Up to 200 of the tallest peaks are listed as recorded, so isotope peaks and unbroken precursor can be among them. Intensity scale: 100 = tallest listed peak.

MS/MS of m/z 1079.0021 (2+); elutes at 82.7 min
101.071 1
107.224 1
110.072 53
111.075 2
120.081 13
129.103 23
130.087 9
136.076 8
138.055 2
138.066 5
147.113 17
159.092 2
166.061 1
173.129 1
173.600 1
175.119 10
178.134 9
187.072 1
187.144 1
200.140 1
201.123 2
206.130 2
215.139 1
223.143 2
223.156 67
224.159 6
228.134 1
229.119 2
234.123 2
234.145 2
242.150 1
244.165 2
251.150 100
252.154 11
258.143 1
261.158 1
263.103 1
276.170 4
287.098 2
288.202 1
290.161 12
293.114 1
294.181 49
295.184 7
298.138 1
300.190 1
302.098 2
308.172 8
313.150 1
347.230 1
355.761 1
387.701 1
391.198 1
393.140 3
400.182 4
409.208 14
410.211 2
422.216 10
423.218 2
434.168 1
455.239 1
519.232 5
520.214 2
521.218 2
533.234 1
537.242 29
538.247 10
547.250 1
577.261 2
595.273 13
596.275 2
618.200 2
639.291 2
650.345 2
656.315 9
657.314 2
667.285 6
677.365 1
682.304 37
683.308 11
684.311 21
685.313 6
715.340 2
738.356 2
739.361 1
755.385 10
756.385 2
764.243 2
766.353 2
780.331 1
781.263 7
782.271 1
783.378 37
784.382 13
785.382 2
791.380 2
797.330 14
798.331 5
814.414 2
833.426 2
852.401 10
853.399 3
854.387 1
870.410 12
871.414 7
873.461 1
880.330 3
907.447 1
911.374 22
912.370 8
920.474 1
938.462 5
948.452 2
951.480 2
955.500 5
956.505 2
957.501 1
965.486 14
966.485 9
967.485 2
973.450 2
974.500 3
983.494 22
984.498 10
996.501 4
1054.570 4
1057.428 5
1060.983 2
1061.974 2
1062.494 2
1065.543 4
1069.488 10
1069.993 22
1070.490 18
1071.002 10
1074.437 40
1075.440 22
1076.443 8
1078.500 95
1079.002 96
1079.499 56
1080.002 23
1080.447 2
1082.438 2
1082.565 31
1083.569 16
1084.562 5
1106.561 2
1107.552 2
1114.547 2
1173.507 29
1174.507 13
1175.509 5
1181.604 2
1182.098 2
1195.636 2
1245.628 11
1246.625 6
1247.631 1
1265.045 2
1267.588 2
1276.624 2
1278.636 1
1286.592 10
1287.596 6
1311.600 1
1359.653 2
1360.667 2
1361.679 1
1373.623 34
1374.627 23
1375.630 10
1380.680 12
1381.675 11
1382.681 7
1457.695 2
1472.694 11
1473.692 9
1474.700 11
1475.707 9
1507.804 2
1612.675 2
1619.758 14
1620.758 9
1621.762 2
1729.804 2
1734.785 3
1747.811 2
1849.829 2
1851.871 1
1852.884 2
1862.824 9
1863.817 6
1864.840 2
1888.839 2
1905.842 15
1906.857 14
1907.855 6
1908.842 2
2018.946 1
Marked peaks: y1+ +K at 147.11 | y2+ +F at 294.18 | y3+ +D at 409.21 | y5+ +GE at 595.27 | y6+ +S at 682.30 | y7+ +D at 797.33 | y8+ +N at 911.37 | y9+ +Y at 1074.44 | y10+ +V at 1173.51 | y11+ +I at 1286.59 | y12+ +S at 1373.62 | y13+ +V at 1472.69 | y14+ +F at 1619.76 | y15+ +D at 1734.79 | y17+ +GN at 1905.84 | y18+ +L at 2018.95 | b2+ +HL at 251.15 | b3+ +G at 308.17 | b4+ +N at 422.22 | b5+ +D at 537.24 | b6+ +F at 684.31 | b7+ +V at 783.38 | b8+ +S at 870.41 | b9+ +I at 983.49 | b10+ +V at 1082.57 | b11+ +Y at 1245.63 | b13+ +ND at 1474.70 | b17+ at 1862.82 | y1-H2O+ at 129.10 | y1-NH3+ at 130.09 | y2-H2O+ at 276.17 | y3-H2O+ at 391.20 | y5-H2O+ at 577.26 | y17-NH3+ at 1888.84 | b3-H2O+ at 290.16 | b5-H2O+ at 519.23 | b5-NH3+ at 520.21 | b6-NH3+ at 667.29 | b7-NH3+ at 766.35 | b8-H2O+ at 852.40 | b9-H2O+ at 965.49 | b10-NH3+ at 1065.54 | a2+ at 223.16 | a6+ at 656.32 | a7+ at 755.39 | a9+ at 955.50 | a10+ at 1054.57 | precursor-H2O++ at 1069.49 | precursor-NH3++ at 1069.99 | precursor++ at 1078.50 | int. SI-CO at 173.13 | int. GE at 187.07 | int. SI at 201.12 | int. DF at 263.10 | int. GND at 287.10 | int. VSI at 300.19 | int. GED at 302.10 | int. YND at 393.14 | int. LGND at 400.18 | int. GNDF at 434.17 | imm(H) at 110.07 | imm(F) at 120.08 | imm(Y) at 136.08 | imm(H) M+1 at 111.08 | a2+ M+1 at 224.16 | b2+ M+1 at 252.15 | y2+ M+1 at 295.18 | y3+ M+1 at 410.21 | b4+ M+1 at 423.22 | b5-NH3+ M+1 at 521.22 | b5+ M+1 at 538.25 | y5+ M+1 at 596.28 | a6+ M+1 at 657.31 | y6+ M+1 at 683.31 | b6+ M+1 at 685.31 | a7+ M+1 at 756.39 | b7+ M+1 at 784.38 | b7+ M+2 at 785.38 | y7+ M+1 at 798.33 | b8-H2O+ M+1 at 853.40 | b8+ M+1 at 871.41 | y8+ M+1 at 912.37 | a9+ M+1 at 956.51 | a9+ M+2 at 957.50 | b9-H2O+ M+1 at 966.49 | b9-H2O+ M+2 at 967.49 | b9+ M+1 at 984.50 | precursor-NH3++ M+1 at 1070.49 | y9+ M+1 at 1075.44 | y9+ M+2 at 1076.44 | precursor++ M+1 at 1079.00 | precursor++ M+2 at 1079.50 | precursor++ M+3 at 1080.00 | b10+ M+1 at 1083.57 | y10+ M+1 at 1174.51 | y10+ M+2 at 1175.51 | b11+ M+1 at 1246.63 | b11+ M+2 at 1247.63 | y11+ M+1 at 1287.60 | y12+ M+1 at 1374.63 | y12+ M+2 at 1375.63 | y13+ M+1 at 1473.69 | b13+ M+1 at 1475.71 | y14+ M+1 at 1620.76 | y14+ M+2 at 1621.76 | b17+ M+1 at 1863.82 | y17+ M+1 at 1906.86 | y17+ M+2 at 1907.86
Sequence: HLGNDFVSIVYNDSGEDFK selected as M+1
Match probability: 0.90
Elemental formula: C96H138N24O33 | Theoretical neutral mass: 2154.9858 Da | Bond coverage: 17 of 18 | Precursor neutral mass: 2155.990 Da (M+1 peak) | Stretches of unproven order: G15-E16

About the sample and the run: The origin of the sample is Homo sapiens. Conditions of this sample: material: bladder tissue; method: LC-MS/MS, Q Exactive HF. The proteins had been digested by trypsin. Peptide fragmentation: HCD.